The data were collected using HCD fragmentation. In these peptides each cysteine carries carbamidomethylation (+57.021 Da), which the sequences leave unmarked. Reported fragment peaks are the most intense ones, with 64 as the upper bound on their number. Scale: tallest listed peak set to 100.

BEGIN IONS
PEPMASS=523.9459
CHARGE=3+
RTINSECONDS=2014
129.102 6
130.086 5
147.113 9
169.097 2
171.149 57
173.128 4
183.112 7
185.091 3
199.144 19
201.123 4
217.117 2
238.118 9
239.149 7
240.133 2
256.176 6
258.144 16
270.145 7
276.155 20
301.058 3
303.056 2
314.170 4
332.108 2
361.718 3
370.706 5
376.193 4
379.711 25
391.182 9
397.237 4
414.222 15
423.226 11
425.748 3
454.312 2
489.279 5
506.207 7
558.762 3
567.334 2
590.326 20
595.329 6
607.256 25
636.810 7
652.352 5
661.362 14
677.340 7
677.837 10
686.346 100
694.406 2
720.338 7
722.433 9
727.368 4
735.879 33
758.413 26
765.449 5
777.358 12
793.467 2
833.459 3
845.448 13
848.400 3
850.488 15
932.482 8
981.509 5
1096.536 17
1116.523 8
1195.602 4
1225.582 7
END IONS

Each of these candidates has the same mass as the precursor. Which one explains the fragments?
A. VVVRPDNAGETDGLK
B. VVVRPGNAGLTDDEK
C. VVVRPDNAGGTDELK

The peptide is VVVRPGNAGLTDDEK (B).

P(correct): 0.99
Peaks accounted for:
147.113,y(1)
276.155,y(2)
391.182,y(3)
506.207,y(4)
607.256,y(5)
720.338,y(6)
777.358,y(7)
848.400,y(8)
1116.523,y(11)
558.762,y(11)²⁺
636.810,y(12)²⁺
686.346,y(13)²⁺
735.879,y(14)²⁺
199.144,b(2)
454.312,b(4)
722.433,b(7)
361.718,b(7)²⁺
793.467,b(8)
397.237,b(8)²⁺
850.488,b(9)
425.748,b(9)²⁺
590.326,b(12)²⁺
129.102,y(1)-H2O
130.086,y(1)-NH3
258.144,y(2)-H2O
677.340,y(13)-H2O²⁺
677.837,y(13)-NH3²⁺
727.368,y(14)-NH3²⁺
833.459,b(9)-NH3
171.149,a(2)
256.176,int VR
332.108,int TDD